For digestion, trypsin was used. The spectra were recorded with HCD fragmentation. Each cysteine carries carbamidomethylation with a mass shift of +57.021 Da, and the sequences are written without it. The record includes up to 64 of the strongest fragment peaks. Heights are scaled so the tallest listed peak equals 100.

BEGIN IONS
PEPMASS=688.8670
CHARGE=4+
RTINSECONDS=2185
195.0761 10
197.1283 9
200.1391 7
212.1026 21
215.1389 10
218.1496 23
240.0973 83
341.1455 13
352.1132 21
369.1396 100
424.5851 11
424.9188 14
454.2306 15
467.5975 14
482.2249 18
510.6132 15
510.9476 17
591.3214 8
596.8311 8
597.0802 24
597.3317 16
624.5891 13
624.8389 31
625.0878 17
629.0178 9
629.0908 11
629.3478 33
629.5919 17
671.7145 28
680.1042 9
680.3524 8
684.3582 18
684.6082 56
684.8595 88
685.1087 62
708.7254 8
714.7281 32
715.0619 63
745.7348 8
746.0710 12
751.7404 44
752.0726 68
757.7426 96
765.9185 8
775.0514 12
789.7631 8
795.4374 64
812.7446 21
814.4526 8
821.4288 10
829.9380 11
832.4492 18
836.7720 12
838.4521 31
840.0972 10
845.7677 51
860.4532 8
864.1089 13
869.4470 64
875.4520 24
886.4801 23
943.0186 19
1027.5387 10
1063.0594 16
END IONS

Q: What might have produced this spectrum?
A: [Gln->pyro-Glu]-QQEIEEKLIEEETARRVEELVAK
Match probability: 99%

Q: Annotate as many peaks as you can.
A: y2-H2O (200.1391), a2 (212.1026), y2 (218.1496), b2 (240.0973), a3 (341.1455), b3-NH3 (352.1132), b3 (369.1396), y11+++ (424.5851), y11+++ isotope (424.9188), a4 (454.2306), y12+++ (467.5975), b4 (482.2249), y13+++ (510.6132), y13+++ isotope (510.9476), y15+++ (591.3214), y20++++ (596.8311), y16+++ (629.0178), y21++++ (629.0908), y17+++ (671.7145), precursor-H2O++++ (684.3582), precursor-NH3++++ (684.6082), precursor-NH3++++ isotope (684.8595), precursor-NH3++++ 2nd isotope (685.1087), y18+++ (714.7281), y18+++ isotope (715.0619), y19+++ (757.7426), b19+++ (775.0514), y20+++ (795.4374), b20+++ (812.7446), y14-NH3++ (821.4288), y14++ (829.9380), y21+++ (838.4521), b21+++ (845.7677), b22+++ (869.4470), y15++ (886.4801), y16++ (943.0186)